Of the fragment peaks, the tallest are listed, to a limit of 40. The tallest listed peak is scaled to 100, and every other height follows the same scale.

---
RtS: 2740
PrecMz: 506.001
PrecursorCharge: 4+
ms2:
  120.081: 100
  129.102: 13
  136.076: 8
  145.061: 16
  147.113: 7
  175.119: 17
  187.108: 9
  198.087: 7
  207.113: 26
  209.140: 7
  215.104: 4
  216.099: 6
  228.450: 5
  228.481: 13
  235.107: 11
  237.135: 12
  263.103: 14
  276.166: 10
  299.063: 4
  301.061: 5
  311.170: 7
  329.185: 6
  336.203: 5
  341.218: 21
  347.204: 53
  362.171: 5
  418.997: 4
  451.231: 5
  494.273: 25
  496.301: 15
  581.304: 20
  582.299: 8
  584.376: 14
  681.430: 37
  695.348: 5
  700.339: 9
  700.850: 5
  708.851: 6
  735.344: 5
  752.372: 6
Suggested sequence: GSFDVVHVKDANGNSFATR (confidence 99%)
PTMs: none
Elemental formula: C87H133N27O29
Theoretical neutral mass: 2019.9763 Da
Explained intensity: 67%
Observed mass: 2019.975 Da
Peptide ends: one end was not made by the enzyme
Fragment matches:
F immonium 120.081
y3 347.204
int. SF-CO 207.113
y4 494.273
y5 581.304
y1 175.119
b2 145.061
int. FD 263.103
int. VH 237.135
int. SF 235.107
y2 276.166
int. DV-CO 187.108
y13-NH3++ 700.339
int. VH-CO 209.140
y13++ 708.851
y7 752.372
int. DVVH 451.231
int. VVH 336.203
y7-NH3 735.344
int. FDV 362.171
y6 695.348
int. DV 215.104

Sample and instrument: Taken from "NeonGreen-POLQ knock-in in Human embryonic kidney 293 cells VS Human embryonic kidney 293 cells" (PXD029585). The biological material was derived from Homo sapiens. Recorded for this sample: strain: HEK-293T; material: nuclear extract; extract: mNeonGreen-Trap immunoprecipitation. Digestion was done with trypsin. The spectra come from Orbitrap Exploris 480, and fragmentation was by HCD.